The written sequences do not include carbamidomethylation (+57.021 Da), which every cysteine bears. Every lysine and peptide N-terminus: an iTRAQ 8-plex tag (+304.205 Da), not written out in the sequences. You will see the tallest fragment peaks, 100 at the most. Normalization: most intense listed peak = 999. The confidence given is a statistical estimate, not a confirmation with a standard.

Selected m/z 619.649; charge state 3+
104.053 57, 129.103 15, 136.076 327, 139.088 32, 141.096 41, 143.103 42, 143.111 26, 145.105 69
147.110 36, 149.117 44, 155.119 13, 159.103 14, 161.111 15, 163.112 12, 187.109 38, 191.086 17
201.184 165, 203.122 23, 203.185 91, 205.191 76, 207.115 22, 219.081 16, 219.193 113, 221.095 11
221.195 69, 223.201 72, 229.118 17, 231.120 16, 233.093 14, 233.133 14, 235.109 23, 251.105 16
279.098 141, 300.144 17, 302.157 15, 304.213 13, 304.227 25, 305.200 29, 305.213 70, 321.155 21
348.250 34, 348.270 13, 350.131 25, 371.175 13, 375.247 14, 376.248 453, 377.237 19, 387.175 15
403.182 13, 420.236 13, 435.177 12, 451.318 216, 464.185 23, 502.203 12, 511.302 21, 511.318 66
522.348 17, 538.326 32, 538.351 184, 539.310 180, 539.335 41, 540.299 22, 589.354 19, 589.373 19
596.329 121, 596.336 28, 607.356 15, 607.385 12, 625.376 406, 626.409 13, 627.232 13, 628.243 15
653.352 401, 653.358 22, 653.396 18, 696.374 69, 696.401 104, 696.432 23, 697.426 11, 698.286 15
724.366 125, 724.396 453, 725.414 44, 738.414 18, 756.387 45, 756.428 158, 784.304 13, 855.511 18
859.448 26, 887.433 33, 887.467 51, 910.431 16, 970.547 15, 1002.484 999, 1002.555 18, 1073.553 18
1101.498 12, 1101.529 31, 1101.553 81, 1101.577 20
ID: AYGGAYDVMSSK [fairly confident]
Molecular formula: C68[13C]14H129N19[15N]2O25S
Intensity explained: 61%
Bonds covered: 11 of 11
Protein match: Propionyl-CoA carboxylase beta chain, mitochondrial (PCCB, A0ABI7ZH36)
Taxon: Felis catus
Residues whose order the peaks leave open: none
Matched peaks: 104.053 is imm. M, 136.076 is imm. Y, 191.086 is int(MS-CO), 207.115 is int(AY-CO), 219.081 is int(MS), 235.109 is int(AY), 251.105 is int(YD-CO), 279.098 is int(YD), 305.213 is cleaved tag, 348.250 is a1, 376.248 is b1, 451.318 is y1, 511.318 is a2, 538.351 is y2, 539.310 is b2, 596.336 is b3, 625.376 is y3, 653.358 is b4, 696.401 is a5, 724.396 is b5, 738.414 is y4-H2O, 756.428 is y4, 887.467 is b6, 1002.484 is b7, 1073.553 is a8, 1101.553 is b8

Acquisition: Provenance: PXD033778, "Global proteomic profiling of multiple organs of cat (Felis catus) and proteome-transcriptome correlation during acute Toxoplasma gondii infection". Biological source: Felis catus. Sample details: time: 7 days post-infection. The proteins were cleaved with trypsin. Mass spectrometer used: TripleTOF 5600.